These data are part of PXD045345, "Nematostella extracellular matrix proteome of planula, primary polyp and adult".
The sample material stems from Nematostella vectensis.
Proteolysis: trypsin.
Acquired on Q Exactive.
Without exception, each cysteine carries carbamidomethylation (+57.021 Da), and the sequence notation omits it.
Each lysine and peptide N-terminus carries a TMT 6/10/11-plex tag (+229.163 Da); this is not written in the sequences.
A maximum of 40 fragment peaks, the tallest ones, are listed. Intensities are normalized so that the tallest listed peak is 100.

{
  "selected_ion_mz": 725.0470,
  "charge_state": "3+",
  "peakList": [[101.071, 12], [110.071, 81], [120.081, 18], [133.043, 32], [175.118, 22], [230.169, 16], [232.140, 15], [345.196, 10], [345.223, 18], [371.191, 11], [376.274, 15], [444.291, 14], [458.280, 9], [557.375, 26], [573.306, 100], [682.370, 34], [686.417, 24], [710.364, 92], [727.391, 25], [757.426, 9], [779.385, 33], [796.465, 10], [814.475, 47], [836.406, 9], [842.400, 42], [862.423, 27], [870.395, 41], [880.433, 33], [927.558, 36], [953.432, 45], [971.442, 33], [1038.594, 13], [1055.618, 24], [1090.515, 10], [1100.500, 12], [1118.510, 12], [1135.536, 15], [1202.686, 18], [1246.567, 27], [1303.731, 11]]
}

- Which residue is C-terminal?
  Arginine (R).

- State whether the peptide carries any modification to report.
  The answer is no.

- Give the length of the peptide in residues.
  Number of residues: 16.

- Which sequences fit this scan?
  DLDHCTFQIQELVLGR
Reliability: confident

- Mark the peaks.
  [(101.071, "Imm-Q"), (110.071, "Imm-H"), (120.081, "Imm-F"), (133.043, "Imm-C(cam)"), (175.118, "y1"), (230.169, "cleaved tag"), (232.140, "y2"), (345.196, "b1"), (345.223, "y3"), (371.191, "int. IQE"), (444.291, "y4"), (458.280, "b2"), (557.375, "y5"), (573.306, "b3"), (682.370, "a4"), (686.417, "y6"), (710.364, "b4"), (796.465, "y7-H2O"), (814.475, "y7"), (842.400, "a5"), (870.395, "b5"), (927.558, "y8"), (953.432, "b6-H2O"), (971.442, "b6"), (1038.594, "y9-NH3"), (1055.618, "y9"), (1090.515, "a7"), (1100.500, "b7-H2O"), (1118.510, "b7"), (1202.686, "y10"), (1246.567, "b8"), (1303.731, "y11")]

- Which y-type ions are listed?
  y1, y2, y3, y4, y5, y6, y7, y8, y9, y10 and y11.

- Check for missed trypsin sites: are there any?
  Missed cleavages: none.

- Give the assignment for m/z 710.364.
  The ion b4 accounts for m/z 710.364: the first 4 residues (DLDH), charge 1+.